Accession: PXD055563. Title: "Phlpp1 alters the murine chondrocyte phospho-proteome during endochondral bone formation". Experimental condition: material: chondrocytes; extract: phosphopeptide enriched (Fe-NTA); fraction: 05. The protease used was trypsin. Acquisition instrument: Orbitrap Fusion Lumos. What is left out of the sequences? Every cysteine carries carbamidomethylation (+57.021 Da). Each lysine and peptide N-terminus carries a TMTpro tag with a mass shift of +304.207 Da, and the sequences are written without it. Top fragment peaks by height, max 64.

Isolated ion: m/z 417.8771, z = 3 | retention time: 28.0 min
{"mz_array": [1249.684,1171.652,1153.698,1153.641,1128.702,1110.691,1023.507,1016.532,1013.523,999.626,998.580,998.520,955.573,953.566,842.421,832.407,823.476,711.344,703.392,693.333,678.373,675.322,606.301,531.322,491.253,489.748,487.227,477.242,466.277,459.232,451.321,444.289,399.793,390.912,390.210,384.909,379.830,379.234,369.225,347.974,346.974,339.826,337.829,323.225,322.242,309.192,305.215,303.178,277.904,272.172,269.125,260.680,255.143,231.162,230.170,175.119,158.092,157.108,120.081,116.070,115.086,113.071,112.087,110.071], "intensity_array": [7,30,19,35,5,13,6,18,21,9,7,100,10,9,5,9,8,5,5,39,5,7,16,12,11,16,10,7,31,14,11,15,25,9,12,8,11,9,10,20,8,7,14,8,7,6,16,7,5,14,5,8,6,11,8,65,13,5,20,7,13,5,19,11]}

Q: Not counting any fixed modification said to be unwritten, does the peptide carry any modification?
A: Yes, the following: phosphorylation on S2.

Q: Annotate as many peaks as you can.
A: y1 175.119, y2 303.178, y3 390.210, y4 477.242, b1^2 231.162, y1-H2O 157.108, y1-NH3 158.092, y4-H2O 459.232, y5-H2O 606.301, y6-H3PO4 693.333, immonium R-NH3 112.087, immonium F 120.081, intact tag 305.215

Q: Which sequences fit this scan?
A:
* RS(ph)FSSQR - 0.85
* something else - 0.15

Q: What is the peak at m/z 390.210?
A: m/z 390.210 is due to y3, that is, the last 3 residues (SQR), charge 1+.

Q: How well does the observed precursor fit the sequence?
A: Error in ppm: +0.1 (calculated m/z 417.8771).

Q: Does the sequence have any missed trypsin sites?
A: 1, C-terminal to R1.